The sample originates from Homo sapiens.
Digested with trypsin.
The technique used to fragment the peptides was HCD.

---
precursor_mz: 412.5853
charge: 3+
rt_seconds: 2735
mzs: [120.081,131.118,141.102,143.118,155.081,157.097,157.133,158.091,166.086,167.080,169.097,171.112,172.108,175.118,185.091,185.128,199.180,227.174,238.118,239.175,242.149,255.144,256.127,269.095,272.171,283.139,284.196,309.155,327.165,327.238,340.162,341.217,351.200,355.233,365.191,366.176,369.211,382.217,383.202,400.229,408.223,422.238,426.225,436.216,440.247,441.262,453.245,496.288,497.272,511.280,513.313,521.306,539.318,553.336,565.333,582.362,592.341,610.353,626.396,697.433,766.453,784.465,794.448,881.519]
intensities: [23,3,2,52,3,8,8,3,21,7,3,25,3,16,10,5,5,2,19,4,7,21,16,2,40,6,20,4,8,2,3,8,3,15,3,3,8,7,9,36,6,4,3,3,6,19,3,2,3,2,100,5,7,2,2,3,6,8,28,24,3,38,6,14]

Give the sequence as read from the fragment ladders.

The 3+ precursor at m/z 412.5853 corresponds to a neutral mass of 1234.734 Da.

Beginning at water plus a proton (19.018), read the y ions from the C-terminus:
y1 175.118: +156.100 = R
y2 272.171: +97.053 = P
y3 400.229: +128.058 = Q
y4 513.313: +113.084 = L/I
y5 626.396: +113.083 = L/I
y6 697.433: +71.037 = A
y7 784.465: +87.032 = S
y8 881.519: +97.054 = P
Going from the last y ion to the whole peptide (MH+): 354.22 = an unassigned stretch

b series, read from the N-terminus, beginning at a proton (1.007):
b2 171.112: +170.105 = possibly A + V, or G + L/I
b3 284.196: +113.084 = L/I
b4 355.233: +71.037 = A
b6 539.318: +184.085 = possibly P + S
b7 610.353: +71.035 = A

Reading, N- to C-terminus: [170.105]LAPSALLQPR (unresolved stretches are given as masses). Read L as L or I.

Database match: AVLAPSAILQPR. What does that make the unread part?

170.105: AV, 170.106 by calculation
The whole peptide comes to 1234.740 Da, against 1234.734 measured.

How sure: 99%
Peak labels: 513.313: y4, 143.118: a2, 272.171: y2, 784.465: y7, 400.229: y3, 626.396: y5, 171.112: b2, 697.433: y6, 255.144: y2-17, 284.196: b3, 441.262: y8^2+, 238.118: internal APS-18, 175.118: y1, 256.127: internal APS, 355.233: b4, 881.519: y8, 185.091: internal PS, 383.202: y3-17, 369.211: internal LAPS, 157.097: internal PS-28, 157.133: internal LA-28, 327.165: internal APSA, 610.353: b7, 382.217: y3-18, 242.149: internal LQ, 167.080: internal PS-18, 539.318: b6, 592.341: b7-18, 185.128: internal LA, 521.306: b6-18, 199.180: internal IL-28, 169.097: internal AP, 582.362: a7, 766.453: y7-18, 158.091: y1-17, 327.238: a4, 141.102: internal AP-28, 227.174: internal IL, 496.288: y4-17